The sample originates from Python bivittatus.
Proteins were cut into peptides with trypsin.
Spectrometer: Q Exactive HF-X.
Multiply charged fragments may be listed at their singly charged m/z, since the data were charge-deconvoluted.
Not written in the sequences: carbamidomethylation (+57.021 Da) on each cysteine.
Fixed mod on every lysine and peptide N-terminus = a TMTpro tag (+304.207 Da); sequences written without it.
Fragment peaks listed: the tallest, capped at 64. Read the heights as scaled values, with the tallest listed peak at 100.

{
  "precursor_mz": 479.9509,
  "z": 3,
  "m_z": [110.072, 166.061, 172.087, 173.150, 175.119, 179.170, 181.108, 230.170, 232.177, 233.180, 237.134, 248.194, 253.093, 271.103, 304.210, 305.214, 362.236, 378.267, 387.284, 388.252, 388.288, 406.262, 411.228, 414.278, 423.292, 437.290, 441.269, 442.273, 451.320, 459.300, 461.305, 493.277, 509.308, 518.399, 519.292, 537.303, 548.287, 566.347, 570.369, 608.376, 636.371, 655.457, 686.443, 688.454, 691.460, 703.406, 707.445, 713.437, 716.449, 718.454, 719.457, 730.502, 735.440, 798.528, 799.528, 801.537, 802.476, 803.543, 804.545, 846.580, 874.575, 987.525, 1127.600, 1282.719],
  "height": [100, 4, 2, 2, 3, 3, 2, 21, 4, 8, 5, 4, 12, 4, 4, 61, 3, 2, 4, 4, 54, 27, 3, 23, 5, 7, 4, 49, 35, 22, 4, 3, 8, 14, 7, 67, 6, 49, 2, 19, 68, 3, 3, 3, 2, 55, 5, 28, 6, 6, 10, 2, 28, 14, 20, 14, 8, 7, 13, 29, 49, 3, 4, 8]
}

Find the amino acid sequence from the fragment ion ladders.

Precursor at m/z 479.9509 and 3+, hence neutral mass 1436.831 Da.

y series | from C-terminus | start H2O + H+ (19.018):
y1 451.320: +432.302 = K(+304.21)
y2 566.347: +115.027 = D
y3 703.406: +137.059 = H
y4 802.476: +99.070 = V
Going from the last y ion to the whole peptide (MH+): 635.36 = residues not identified by this step

b ions in order from the N-terminus, measured from a proton (1.007):
b1 406.262: +405.255 = T with the terminal +304.21
b2 537.303: +131.041 = M
b3 636.371: +99.068 = V
b4 735.440: +99.069 = V
b6 987.525: +252.085 = a gap that may be D + H (this step gives no order)
Gap between the last b ion and the whole peptide (MH+, less water): 432.30 = K(+304.21)

matched_peptide = TMVVHDK; calculated_mass = 1436.831 Da.

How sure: 0.99
Peaks accounted for:
110.072  immonium H
237.134  VH internal
253.093  HD internal
305.214  intact tag
378.267  a1
406.262  b1
442.273  y5-18^2+
451.320  y1
509.308  a2
519.292  b2-18
537.303  b2
566.347  y2
608.376  a3
636.371  b3
703.406  y3
707.445  a4
735.440  b4
802.476  y4
987.525  b6